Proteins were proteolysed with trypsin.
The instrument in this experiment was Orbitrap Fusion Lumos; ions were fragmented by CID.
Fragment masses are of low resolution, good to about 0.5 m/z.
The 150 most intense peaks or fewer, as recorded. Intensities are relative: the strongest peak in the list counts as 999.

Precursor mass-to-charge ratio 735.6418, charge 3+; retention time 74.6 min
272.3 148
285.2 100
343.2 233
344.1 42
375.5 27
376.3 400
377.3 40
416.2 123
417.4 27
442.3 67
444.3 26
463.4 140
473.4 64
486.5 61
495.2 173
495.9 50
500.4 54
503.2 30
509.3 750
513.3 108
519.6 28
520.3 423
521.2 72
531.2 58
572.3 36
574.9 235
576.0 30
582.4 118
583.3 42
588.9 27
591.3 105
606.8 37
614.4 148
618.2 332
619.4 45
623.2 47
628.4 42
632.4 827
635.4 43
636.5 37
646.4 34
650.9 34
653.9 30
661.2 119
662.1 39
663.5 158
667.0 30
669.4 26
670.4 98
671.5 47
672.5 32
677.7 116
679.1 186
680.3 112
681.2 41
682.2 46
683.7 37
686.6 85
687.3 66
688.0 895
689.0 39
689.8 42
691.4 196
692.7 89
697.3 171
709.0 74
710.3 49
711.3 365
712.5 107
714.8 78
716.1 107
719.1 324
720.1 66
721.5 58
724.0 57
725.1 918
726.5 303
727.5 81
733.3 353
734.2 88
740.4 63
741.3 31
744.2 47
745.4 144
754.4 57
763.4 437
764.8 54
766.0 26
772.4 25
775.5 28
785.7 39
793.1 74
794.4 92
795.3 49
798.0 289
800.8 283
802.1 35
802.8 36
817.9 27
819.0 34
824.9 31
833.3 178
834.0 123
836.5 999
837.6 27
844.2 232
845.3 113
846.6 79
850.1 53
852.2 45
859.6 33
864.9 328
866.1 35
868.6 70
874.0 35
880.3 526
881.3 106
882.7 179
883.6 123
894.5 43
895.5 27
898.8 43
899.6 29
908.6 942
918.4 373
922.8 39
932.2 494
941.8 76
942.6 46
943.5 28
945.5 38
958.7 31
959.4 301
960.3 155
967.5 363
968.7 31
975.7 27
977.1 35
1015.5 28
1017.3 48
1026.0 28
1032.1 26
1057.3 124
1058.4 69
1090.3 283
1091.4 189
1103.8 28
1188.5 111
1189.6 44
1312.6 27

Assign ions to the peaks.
{"272.3": "y2", "343.2": "y3", "442.3": "y4", "513.3": "y5", "1057.3": "y9", "1188.5": "y10", "663.5": "y11^2+", "794.4": "y13^2+", "416.2": "b2", "503.2": "b3", "618.2": "b4", "733.3": "b5", "880.3": "b6", "1017.3": "b7", "509.3": "b7^2+", "574.9": "b8^2+", "632.4": "b9^2+", "763.4": "b11^2+", "932.2": "b14^2+", "967.5": "b15^2+", "495.2": "y5-18", "582.4": "y6-98", "697.3": "y7-98", "614.4": "y11-98^2+", "688.0": "y12-98^2+", "745.4": "y13-98^2+", "798.0": "b12-98^2+", "833.3": "b13-98^2+", "918.4": "b15-98^2+", "882.7": "b14-98^2+ or b13^2+", "417.4": "b2 iso1", "583.3": "y6-98 iso1", "619.4": "b4 iso1", "734.2": "b5 iso1", "881.3": "b6 iso1", "1058.4": "y9 iso1", "1189.6": "y10 iso1"}

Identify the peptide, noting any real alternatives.
[TMT6plex]-GESDDFHMDFDS[Phospho]AVAPR, confident, 99%

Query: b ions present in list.
b2, b3, b4, b5, b6, b7, b8, b9, b11, b14 and b15.

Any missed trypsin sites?
There are none.

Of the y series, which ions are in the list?
y2, y3, y4, y5, y9, y10, y11 and y13.